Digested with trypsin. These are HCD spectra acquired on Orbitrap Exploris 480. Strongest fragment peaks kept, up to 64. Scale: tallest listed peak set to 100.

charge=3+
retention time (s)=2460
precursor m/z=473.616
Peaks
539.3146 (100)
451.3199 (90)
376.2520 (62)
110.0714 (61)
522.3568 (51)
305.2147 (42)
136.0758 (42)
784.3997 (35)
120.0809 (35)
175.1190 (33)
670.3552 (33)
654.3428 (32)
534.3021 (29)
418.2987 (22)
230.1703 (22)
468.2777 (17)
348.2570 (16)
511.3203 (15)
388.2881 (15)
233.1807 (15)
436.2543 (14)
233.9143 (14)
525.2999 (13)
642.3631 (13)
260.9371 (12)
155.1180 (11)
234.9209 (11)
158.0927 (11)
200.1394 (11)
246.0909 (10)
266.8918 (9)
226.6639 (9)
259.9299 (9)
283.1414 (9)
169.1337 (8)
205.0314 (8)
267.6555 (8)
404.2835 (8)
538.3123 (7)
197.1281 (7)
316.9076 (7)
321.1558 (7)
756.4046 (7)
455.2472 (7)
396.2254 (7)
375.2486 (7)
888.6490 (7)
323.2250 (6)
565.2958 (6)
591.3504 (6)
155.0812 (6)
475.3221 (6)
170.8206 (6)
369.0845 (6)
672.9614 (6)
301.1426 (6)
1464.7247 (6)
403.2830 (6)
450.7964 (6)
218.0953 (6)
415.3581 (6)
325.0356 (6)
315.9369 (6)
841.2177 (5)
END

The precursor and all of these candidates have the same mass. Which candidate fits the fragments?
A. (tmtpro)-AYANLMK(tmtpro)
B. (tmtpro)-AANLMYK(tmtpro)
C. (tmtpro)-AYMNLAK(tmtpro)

Best fit: C
Matched b and y ion counts: 3 for A, 2 for B and 7 for C.

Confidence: firm
Assignments:
136.0758 imm Y
218.0953 internal-MN-CO
246.0909 internal-MN
305.2147 cleaved tag
348.2570 a1
375.2486 y4^2
376.2520 b1
451.3199 y1
511.3203 a2
522.3568 y2
539.3146 b2
642.3631 a3
670.3552 b3
756.4046 a4
784.3997 b4